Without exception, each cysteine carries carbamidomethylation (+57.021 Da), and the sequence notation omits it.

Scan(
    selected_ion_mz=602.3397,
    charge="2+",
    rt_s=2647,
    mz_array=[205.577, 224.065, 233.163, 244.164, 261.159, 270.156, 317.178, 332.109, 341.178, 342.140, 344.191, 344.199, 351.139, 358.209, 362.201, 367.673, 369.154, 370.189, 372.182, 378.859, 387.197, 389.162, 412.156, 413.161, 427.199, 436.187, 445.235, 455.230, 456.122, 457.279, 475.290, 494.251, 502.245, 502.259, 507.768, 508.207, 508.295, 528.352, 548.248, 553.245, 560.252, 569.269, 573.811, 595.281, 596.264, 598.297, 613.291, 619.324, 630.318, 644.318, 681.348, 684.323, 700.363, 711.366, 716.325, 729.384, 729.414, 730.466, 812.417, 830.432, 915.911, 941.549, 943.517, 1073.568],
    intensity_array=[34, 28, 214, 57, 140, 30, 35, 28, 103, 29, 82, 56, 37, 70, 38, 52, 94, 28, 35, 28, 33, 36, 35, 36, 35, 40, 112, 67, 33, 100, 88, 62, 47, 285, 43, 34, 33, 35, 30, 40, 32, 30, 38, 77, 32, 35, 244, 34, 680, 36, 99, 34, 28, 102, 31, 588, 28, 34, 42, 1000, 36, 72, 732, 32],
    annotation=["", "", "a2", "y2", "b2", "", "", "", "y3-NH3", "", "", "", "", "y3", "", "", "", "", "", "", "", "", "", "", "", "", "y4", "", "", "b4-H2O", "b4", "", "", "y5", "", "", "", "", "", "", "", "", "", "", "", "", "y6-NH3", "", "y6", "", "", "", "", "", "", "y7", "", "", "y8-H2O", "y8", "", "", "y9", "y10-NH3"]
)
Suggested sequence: LFLTVQGSNPK - almost certain
Modified residues: none | Precursor error: -0.9 ppm | Explained intensity: 69% | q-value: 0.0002 | Source protein: Fibronectin (LOC113108876, A0A6P6Q4M1)

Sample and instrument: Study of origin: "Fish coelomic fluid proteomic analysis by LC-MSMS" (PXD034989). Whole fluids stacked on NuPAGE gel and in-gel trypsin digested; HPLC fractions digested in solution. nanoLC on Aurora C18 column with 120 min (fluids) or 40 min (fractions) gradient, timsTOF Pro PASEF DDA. The sample was digested using trypsin. The measurements were made on timsTOF Pro.